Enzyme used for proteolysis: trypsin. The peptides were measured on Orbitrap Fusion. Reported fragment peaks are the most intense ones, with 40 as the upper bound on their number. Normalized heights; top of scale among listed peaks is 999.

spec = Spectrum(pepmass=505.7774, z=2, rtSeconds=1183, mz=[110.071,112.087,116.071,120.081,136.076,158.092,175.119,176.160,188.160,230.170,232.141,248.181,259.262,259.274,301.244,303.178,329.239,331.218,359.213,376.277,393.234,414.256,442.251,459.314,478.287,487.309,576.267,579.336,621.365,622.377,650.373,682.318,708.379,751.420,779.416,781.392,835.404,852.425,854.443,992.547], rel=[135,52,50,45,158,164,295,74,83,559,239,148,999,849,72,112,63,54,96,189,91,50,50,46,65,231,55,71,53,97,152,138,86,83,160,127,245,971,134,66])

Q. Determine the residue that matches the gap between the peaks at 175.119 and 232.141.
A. The gap comes to 57.022. The residue that fits is glycine (G), residue mass 57.021.

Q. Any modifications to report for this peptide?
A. Yes, it has a TMT 6/10/11-plex tag on the N-terminus.

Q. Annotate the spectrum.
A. y1 +R = 175.12; y2 +G = 232.14; y6 = 682.32; b1 +[TMT6plex]-V = 329.24; b3 +GT = 487.31; b4 +Y = 650.37; b5 +E = 779.42; y1-NH3 = 158.09; a1 = 301.24; a3 = 459.31; a4 = 622.38; a5 = 751.42; immonium R-NH3 = 112.09; immonium Y = 136.08; whole tag = 230.17

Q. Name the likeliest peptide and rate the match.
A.
* [TMT6plex]-VGTYEGR | 99%

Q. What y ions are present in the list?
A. y1, y2 and y6.

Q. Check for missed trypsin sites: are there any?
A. No missed cleavages.

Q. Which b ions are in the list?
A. b1, b3, b4 and b5.

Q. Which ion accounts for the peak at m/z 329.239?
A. m/z 329.239 is due to b1, that is, the first residue (V), charge 1+.